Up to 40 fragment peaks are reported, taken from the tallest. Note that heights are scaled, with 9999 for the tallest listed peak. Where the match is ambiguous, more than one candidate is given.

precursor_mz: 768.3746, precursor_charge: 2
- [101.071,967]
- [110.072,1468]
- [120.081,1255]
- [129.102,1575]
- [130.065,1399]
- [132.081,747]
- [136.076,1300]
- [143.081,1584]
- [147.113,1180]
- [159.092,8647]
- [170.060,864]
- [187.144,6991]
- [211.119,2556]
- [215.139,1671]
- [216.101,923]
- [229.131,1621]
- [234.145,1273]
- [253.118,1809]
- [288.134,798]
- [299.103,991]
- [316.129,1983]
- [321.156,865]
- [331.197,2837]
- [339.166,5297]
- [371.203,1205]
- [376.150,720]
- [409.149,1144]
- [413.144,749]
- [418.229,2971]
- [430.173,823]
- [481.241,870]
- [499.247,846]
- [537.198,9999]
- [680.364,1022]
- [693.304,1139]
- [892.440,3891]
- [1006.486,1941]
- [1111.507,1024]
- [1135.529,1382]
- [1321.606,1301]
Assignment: TIWENPDYVSPSK (high)
PTMs: none
Mass error: +2.8 ppm
Intensity explained: 52%
Backbone bonds with an ion: 9 of 12
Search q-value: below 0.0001
From protein: Ribosome biogenesis protein BRX1 homolog (CG11583, Q9VZE6)
Taxon: Drosophila melanogaster
What each peak is: 129.10 = y1-H2O, 136.08 = immonium Y, 147.11 = y1, 159.09 = immonium W, 187.14 = a2, 215.14 = b2, 234.15 = y2, 288.13 = int WE-CO, 316.13 = int WE, 331.20 = y3, 376.15 = int PDY, 418.23 = y4, 430.17 = int WEN, 680.36 = y6, 892.44 = y8, 1006.49 = y9, 1135.53 = y10, 1321.61 = y11

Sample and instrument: Derived from Drosophila melanogaster. Digestion enzyme: trypsin. Run on Q Exactive, fragmented with HCD.